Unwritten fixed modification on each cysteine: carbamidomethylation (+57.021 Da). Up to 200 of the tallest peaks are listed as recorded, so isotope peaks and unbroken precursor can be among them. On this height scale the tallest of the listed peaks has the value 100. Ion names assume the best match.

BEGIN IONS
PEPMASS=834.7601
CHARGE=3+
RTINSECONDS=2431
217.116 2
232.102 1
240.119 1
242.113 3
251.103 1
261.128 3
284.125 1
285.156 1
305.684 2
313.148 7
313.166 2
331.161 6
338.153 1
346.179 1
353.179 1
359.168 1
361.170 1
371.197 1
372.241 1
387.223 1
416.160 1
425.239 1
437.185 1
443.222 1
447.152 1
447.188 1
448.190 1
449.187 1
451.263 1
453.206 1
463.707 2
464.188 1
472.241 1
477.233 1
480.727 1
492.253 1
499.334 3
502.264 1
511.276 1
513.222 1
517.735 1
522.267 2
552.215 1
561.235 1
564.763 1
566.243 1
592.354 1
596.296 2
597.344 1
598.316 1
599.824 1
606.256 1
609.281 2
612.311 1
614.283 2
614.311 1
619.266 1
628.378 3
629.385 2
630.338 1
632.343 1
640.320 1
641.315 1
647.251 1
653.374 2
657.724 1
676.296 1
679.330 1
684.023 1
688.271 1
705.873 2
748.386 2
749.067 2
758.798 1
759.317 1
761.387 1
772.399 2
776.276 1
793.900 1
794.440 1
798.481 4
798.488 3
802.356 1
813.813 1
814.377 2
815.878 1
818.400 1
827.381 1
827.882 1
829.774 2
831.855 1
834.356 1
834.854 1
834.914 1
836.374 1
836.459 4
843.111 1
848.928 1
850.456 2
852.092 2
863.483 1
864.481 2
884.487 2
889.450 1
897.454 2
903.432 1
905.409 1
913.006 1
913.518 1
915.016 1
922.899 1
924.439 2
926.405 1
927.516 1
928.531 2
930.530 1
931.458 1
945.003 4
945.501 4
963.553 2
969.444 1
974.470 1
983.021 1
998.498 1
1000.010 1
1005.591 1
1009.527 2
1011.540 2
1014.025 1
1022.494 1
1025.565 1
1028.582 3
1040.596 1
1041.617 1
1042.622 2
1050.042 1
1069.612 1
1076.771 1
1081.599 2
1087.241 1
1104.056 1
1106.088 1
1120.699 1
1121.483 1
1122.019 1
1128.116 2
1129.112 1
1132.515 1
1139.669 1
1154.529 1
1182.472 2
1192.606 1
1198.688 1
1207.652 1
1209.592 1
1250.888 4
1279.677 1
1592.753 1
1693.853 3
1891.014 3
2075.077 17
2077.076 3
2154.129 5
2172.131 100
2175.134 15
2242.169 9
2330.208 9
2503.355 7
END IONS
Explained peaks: 2172.131 y20, 2075.077 y19, 2330.208 y22, 313.148 b4-H2O, 331.161 b4, 2154.129 y20-H2O, 945.501 y17++ isotope, 798.481 y7, 945.003 y17++, 242.113 b3-H2O, 628.378 y5, 499.334 y4, 614.283 b7, 629.385 y5 isotope, 1009.527 y18++, 748.386 y21+++, 305.684 y5-H2O++, 927.516 y8, 447.188 int(PGEY), 284.125 int(PGE), 251.103 int(YS), 759.317 b8-H2O, 1040.596 y9, 1192.606 y23-NH3++, 1121.483 b12, 863.483 y16++, 1139.669 y10
Proposed sequence: TASAPGEYSAADIEVLEGLEPVRK
How sure: 0.90
Next best: n/a
PTMs: none | Calculated mass: 2501.2649 Da | Precursor error: -2.6 ppm | Share of listed intensity explained: 47% | Backbone bonds with an ion: 14 of 23 | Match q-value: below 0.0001 | Protein: DNA topoisomerase 4 subunit B (parE, O54479) | Protein's organism: Caulobacter vibrioides | Neutral mass: 2501.258 Da | Stretches of unproven order: T1-A2, S9-D12, I13-E14, G18-L19, P21-K24

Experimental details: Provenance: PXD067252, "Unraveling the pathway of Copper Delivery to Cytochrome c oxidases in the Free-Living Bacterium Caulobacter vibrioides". The sample derives from Caulobacter vibrioides NA1000. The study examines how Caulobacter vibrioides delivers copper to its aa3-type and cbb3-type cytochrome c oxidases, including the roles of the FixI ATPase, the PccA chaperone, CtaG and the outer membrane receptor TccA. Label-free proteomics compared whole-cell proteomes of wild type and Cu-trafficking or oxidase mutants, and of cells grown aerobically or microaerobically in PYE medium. Conditions of this sample: strain: NA1000; material: whole cells. Enzymatic digestion was performed using trypsin. These spectra were measured on timsTOF Pro.